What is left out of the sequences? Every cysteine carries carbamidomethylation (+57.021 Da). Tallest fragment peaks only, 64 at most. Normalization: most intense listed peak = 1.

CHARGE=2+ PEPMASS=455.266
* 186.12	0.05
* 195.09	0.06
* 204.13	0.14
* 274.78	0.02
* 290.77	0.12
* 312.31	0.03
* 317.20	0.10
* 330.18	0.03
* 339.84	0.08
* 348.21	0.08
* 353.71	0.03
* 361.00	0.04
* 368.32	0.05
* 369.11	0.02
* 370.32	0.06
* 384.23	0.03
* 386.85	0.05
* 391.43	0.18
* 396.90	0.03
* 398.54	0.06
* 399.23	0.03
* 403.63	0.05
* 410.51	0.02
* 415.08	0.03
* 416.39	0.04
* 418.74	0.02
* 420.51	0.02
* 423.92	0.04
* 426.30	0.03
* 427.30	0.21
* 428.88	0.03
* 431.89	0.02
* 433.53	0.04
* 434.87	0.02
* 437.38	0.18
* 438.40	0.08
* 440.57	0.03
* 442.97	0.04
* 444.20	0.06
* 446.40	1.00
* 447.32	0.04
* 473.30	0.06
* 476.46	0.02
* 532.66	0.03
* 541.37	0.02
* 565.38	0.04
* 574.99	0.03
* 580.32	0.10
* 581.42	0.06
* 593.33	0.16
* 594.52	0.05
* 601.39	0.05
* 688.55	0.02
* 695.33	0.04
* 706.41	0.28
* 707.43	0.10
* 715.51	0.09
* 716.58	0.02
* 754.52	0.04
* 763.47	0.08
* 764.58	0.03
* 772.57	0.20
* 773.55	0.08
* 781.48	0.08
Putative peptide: HGNKGVIGK 99%
Modifications: none
Chemical formula: C39H68N14O11
Theoretical neutral mass: 908.5192 Da
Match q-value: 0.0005
Protein: DNA-directed RNA polymerase subunit beta (rpoB, P9WGY9)
Position in protein: 889-897
Species: Mycobacterium tuberculosis
Order taken from the database: none
Explained peaks:
ion	m/z
y2	204.13
y3	317.20
y4	416.39
y5	473.30
y6	601.39
y7	715.51
y8	772.57
b2	195.09
b4	437.38
b6	593.33
b7	706.41
b8	763.47
y2-H2O	186.12
y4-NH3	399.23
a6	565.38
prec-H2O++	446.40
b6 isotope	594.52
b7 isotope	707.43
y7 isotope	716.58
b8 isotope	764.58
y8 isotope	773.55

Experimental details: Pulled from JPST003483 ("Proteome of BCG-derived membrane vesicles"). Derived from Mycobacterium tuberculosis variant bovis BCG. Sample conditions: strain: BCG; material: membrane vesicles; extract: SDS-PAGE in-gel tryptic digest. Proteolytic enzyme: trypsin. For these measurements the instrument was LTQ Orbitrap Velos Pro. Expect fragment mass errors of up to 0.5 m/z.